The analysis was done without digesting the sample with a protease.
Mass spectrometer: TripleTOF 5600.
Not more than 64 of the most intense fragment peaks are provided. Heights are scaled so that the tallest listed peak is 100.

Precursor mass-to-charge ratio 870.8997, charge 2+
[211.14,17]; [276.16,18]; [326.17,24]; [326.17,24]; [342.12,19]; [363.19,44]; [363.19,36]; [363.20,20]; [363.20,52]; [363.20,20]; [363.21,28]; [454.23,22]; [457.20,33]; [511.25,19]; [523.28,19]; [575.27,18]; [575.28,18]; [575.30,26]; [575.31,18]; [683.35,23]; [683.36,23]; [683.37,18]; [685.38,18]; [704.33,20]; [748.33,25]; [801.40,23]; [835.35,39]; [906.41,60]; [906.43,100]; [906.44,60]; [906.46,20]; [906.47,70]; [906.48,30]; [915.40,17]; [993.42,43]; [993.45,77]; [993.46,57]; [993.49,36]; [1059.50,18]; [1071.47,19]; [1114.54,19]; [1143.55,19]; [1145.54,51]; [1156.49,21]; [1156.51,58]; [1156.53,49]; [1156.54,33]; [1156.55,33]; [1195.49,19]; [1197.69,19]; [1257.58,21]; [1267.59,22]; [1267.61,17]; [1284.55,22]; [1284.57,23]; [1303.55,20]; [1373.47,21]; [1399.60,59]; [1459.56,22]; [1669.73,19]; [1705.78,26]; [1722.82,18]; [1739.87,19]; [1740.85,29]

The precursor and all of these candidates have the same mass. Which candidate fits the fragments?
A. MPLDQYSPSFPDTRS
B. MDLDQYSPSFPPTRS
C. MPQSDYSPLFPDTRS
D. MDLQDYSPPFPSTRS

MPLDQYSPSFPDTRS (A). In terms of matched b and y ions, the counts are 10 for A, 1 for B, 2 for C and 1 for D.

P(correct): 99%
Annotation: 363.20 (y3 +TRS); 575.28 (y5 +PD); 906.43 (y8 +PSF); 993.46 (y9 +S); 1156.53 (y10 +Y); 1284.57 (y11 +Q); 1399.60 (y12 +D); 457.20 (b4); 748.33 (b6 +QY); 835.35 (b7 +S); 704.33 (y6-H2O); 1267.59 (y11-NH3); 915.40 (b8-NH3); 326.17 (PLD internal); 454.23 (PLDQ internal)